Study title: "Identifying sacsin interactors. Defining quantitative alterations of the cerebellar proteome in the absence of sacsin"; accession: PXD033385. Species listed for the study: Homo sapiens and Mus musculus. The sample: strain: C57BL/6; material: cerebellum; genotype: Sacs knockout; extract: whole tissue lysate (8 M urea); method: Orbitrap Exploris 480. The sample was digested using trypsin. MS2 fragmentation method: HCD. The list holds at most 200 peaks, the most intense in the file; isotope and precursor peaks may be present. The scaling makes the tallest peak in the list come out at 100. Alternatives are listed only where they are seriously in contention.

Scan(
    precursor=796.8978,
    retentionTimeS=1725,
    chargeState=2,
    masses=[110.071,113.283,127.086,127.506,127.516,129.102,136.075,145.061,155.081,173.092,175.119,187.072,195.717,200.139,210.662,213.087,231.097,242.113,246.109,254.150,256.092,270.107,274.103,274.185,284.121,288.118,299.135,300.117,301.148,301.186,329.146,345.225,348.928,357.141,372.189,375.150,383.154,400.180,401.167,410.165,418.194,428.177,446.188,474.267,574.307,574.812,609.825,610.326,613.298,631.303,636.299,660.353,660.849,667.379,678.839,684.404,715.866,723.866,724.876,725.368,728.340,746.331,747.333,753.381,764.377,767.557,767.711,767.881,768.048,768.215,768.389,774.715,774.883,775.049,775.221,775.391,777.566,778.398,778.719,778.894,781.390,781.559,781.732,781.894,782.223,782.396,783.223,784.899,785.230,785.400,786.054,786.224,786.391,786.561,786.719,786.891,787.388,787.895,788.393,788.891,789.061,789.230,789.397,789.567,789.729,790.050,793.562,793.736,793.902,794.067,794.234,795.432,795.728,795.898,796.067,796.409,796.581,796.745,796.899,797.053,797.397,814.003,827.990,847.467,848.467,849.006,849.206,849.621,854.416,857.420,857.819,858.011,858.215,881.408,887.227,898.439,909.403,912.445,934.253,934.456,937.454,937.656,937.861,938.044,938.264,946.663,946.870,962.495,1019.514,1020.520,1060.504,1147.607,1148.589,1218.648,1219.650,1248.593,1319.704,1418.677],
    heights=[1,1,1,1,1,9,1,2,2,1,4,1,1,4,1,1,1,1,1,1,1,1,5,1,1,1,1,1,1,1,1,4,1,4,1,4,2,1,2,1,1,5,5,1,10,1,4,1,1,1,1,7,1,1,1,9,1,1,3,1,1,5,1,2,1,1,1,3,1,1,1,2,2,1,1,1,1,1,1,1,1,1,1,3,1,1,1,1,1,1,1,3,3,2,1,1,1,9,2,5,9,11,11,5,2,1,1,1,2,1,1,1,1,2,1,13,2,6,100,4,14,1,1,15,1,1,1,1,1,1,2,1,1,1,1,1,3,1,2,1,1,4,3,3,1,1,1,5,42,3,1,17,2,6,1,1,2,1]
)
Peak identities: y1 +R 175.119, y2 +V 274.185, y3 +A 345.225, y4 +E 474.267, y6 +PL 684.404, y7 +Y 847.467, y8 +D 962.495, y9 +G 1019.514, y10 +K 1147.607, y10(2+) 574.307, y11 +A 1218.648, y11(2+) 609.825, y12 +T 1319.704, y12(2+) 660.353, y13(2+) +E 724.876, y14(2+) +G 753.381, b2 +SG 145.061, b3 +E 274.103, b4 +T 375.150, b5 +A 446.188, b7 +KG 631.303, b8 +D 746.331, b9 +Y 909.403, b14 1418.677, y6-NH3 667.379, y13-H2O(2+) 715.866, b3-H2O 256.092, b4-H2O 357.141, b5-H2O 428.177, b7-H2O 613.298, a3 246.109, a5 418.194, prec-H2O(2+) 787.895, prec(2+) 796.899, int TA-H2O 155.081, int TA 173.092, int GE 187.072, int AK 200.139, int ET-H2O 213.087, int ET 231.097, int GET-H2O 270.107, int GET 288.118, int KGD 301.148, int TAK 301.186, int AKGD 372.189, Imm-Y 136.075, y10(2+) 13C 574.812, y11(2+) 13C 610.326, y12(2+) 13C 660.849, b8 13C 747.333, prec-H2O(2+) 13C 788.393, prec(2+) 13C 797.397, y7 13C 848.467, y9 13C 1020.520, y11 13C 1219.650
Top candidate: SGETAKGDYPLEAVR [near certain]
Modifications: none
Calculated monoisotopic mass: 1591.7842 Da
Precursor mass error: -2.0 ppm
Backbone bonds with an ion: 13 of 14
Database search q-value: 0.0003
Measured neutral mass: 1591.781 Da
Cleavage: one end was not made by the enzyme
Stretches of unproven order: P10-L11